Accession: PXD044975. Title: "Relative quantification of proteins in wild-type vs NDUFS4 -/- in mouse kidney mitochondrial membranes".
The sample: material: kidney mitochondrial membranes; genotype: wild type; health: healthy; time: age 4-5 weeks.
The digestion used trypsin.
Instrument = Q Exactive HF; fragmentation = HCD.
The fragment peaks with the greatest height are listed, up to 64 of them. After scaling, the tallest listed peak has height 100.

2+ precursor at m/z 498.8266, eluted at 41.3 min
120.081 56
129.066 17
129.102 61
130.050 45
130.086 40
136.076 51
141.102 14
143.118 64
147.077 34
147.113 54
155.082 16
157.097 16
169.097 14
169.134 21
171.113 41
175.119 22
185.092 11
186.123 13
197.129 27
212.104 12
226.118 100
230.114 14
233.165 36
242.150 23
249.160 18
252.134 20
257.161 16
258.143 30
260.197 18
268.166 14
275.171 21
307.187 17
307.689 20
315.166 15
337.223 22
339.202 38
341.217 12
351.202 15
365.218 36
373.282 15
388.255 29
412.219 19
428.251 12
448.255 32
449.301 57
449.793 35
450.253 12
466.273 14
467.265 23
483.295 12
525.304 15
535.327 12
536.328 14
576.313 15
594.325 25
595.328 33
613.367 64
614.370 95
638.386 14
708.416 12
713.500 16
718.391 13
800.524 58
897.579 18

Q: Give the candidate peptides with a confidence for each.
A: VPSNLLLLK
Confidence: 0.99

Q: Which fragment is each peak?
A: 129.102 y(1)-H2O, 130.086 y(1)-NH3, 147.113 y(1), 169.134 a(2), 197.129 b(2), 260.197 y(2), 373.282 y(3), 713.500 y(6), 800.524 y(7), 897.579 y(8)

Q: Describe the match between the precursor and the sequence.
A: Compared with the calculated m/z (498.8262), the error amounts to +0.7 ppm.